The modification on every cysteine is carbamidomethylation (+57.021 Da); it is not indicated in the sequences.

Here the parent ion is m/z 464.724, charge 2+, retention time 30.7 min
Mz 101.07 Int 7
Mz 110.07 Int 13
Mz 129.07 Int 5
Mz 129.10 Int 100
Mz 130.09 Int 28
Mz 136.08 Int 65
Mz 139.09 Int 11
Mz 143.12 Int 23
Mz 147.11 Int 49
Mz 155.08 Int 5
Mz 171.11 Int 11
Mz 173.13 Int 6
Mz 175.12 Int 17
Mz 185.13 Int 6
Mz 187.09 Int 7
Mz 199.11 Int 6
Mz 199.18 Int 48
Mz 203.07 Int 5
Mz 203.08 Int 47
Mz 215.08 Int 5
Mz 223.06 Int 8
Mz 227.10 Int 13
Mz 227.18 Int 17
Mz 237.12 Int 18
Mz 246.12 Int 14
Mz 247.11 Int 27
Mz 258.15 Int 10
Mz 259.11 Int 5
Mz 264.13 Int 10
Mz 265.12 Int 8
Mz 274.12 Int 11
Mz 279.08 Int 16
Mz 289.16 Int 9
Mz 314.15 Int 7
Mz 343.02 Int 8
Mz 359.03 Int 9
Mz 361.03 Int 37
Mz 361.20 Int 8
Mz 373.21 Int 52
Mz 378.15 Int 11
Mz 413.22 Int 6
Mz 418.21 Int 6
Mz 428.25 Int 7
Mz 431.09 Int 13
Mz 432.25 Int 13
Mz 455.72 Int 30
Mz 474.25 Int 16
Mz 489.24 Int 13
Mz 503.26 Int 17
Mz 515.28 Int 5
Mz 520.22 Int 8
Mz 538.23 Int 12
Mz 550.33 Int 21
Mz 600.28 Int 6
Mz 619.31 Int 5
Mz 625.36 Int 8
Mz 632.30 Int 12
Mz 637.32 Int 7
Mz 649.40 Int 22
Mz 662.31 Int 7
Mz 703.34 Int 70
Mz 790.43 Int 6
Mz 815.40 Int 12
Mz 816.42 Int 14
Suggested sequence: QYYTPEK
Posterior probability: 0.98
Modifications: none
Explained intensity: 37%
Bonds covered: 4 of 6
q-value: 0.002
Neutral mass: 927.433 Da
Fragment assignments:
  101.07 a1
  129.10 y1-H2O
  130.09 y1-NH3
  136.08 Y immonium
  147.11 y1
  258.15 y2-H2O
  264.13 a2
  274.12 b2-H2O
  373.21 y3
  455.72 parent-H2O++
  474.25 y4
  538.23 b4-H2O
  619.31 y5-H2O
  637.32 y5
Looks chimeric with: LLAEAQER (2+), giving y1 175.12, b2 227.18, y4 503.26, y5 632.30, y6 703.34, y7 816.42

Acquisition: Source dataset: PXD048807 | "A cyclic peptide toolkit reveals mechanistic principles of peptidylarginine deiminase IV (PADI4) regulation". Species sampled: Mus musculus. Experimental condition: strain: E14 mouse embryonic stem cells; material: cell lysate; genotype: stable expression of human PADI4; extract: cyclic peptide pull-down. Peptides were produced with trypsin as the protease. Mass spectrometer Q Exactive, fragmentation HCD.